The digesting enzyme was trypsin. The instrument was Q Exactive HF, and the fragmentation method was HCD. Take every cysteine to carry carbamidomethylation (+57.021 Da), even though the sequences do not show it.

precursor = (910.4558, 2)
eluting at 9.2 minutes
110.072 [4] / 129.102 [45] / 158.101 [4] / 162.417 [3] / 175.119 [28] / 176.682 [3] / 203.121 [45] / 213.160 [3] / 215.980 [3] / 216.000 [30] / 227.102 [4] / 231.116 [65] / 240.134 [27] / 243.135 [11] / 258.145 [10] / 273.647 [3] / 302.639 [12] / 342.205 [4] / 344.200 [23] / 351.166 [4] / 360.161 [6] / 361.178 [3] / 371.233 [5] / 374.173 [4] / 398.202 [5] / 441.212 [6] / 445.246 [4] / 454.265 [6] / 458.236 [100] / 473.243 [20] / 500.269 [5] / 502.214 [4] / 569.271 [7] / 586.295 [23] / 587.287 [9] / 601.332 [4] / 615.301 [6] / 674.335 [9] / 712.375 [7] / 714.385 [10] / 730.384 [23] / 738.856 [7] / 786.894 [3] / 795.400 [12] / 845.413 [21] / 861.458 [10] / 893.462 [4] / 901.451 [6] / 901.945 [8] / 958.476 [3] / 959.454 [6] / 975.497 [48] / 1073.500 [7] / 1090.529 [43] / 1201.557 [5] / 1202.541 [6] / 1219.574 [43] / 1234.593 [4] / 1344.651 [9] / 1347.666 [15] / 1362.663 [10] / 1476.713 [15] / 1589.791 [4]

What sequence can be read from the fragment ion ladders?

The uncharged mass of the precursor at m/z 910.4558 (2+) is 1818.897 Da.

Starting from water plus a proton (19.018), the y series reads from the C-terminus:
y1 175.119: +156.101 = R
y3 361.178: +186.059 = possibly A + D, or E + G (order not shown)
y4 458.236: +97.058 = P
y5 586.295: +128.059 = Q
y6 714.385: +128.090 = K
y7 861.458: +147.073 = F
y8 975.497: +114.039 = N
y9 1090.529: +115.032 = tentatively D
y10 1219.574: +129.045 = E
y11 1347.666: +128.092 = K
y12 1476.713: +129.047 = E
y13 1589.791: +113.078 = L/I
Last y -> MH+ (whole peptide): 230.11 = possibly M + V (order not shown)

b ladder from the N-terminus, baseline proton = 1.007:
b2 231.116: +230.109 = possibly E + T, or M + V (order not shown)
b3 344.200: +113.084 = L/I
b4 473.243: +129.043 = E
b5 601.332: +128.089 = K
b6 730.384: +129.052 = E
b7 845.413: +115.029 = tentatively D
b8 959.454: +114.041 = N
b? 1362.663: +403.209 = a gap, not read here

That gives <gap 230.109>LEKE<gap 115.029>NFKQP<gap 186.059>R; these steps do not settle the rest. Mass does not tell L from I, so L stands for either.

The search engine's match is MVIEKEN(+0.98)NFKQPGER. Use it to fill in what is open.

The gap of 230.109 is MV, calculated 230.109.
The gap of 115.029 is N(+0.98), calculated 115.027.
The gap of 186.059 is GE, calculated 186.064.
Peptide mass: 1818.893 Da (calculated).

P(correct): 0.99
Annotation: 175.119 y1 +R, 361.178 y3 +GE, 458.236 y4 +P, 586.295 y5 +Q, 714.385 y6 +K, 861.458 y7 +F, 975.497 y8 +N, 1090.529 y9 +N(+0.98), 1219.574 y10 +E, 1347.666 y11 +K, 674.335 y11 2+, 1476.713 y12 +E, 738.856 y12 2+, 1589.791 y13 +I, 795.400 y13 2+, 231.116 b2 +MV, 344.200 b3 +I, 473.243 b4 +E, 601.332 b5 +K, 730.384 b6 +E, 845.413 b7 +N(+0.98), 959.454 b8 +N, 1362.663 b11 +FKQ, 441.212 y4-NH3, 569.271 y5-NH3, 958.476 y8-NH3, 1073.500 y9-NH3, 1201.557 y10-H2O, 1202.541 y10-NH3, 786.894 y13-NH3 2+, 712.375 b6-H2O, 1344.651 b11-H2O, 203.121 a2, 445.246 a4, 901.451 precursor-H2O 2+, 901.945 precursor-NH3 2+, 213.160 int(VI), 240.134 int(EK-H2O), 243.135 int(IE), 258.145 int(EK), 342.205 int(VIE), 500.269 int(IEKE), 502.214 int(EKEN(+0.98))